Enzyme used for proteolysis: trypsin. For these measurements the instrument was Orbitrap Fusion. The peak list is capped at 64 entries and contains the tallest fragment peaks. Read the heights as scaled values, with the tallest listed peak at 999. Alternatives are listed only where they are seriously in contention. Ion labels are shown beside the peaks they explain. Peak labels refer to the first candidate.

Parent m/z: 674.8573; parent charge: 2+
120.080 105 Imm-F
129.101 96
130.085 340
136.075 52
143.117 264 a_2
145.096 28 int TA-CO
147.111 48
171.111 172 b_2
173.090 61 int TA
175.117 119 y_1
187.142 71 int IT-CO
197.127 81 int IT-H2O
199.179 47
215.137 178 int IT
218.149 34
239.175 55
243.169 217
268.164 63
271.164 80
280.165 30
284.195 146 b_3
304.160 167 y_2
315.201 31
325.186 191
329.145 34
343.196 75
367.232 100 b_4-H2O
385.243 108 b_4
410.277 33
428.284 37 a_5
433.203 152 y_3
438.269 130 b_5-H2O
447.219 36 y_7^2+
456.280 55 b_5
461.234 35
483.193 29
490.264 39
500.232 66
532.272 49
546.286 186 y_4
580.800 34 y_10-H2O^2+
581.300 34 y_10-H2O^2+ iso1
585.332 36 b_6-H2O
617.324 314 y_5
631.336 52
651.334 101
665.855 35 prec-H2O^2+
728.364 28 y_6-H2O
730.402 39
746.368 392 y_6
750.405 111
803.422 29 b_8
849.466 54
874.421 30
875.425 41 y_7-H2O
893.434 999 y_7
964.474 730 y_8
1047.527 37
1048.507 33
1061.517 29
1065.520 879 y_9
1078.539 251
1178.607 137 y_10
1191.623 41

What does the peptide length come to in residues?
Length: 12 residues.

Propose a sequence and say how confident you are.
1. GIITAFEALEER: 99%

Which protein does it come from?
nitrogenase (WMQ36_14450, A0ABV1D6Z2, Enterocloster hominis), residues 98 to 109.

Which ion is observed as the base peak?
Ion: y_7. m/z: 893.434. Corresponds to the last 7 residues (FEALEER), charge 1+.

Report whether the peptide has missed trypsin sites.
Zero.

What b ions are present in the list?
b2, b3, b4, b5 and b8.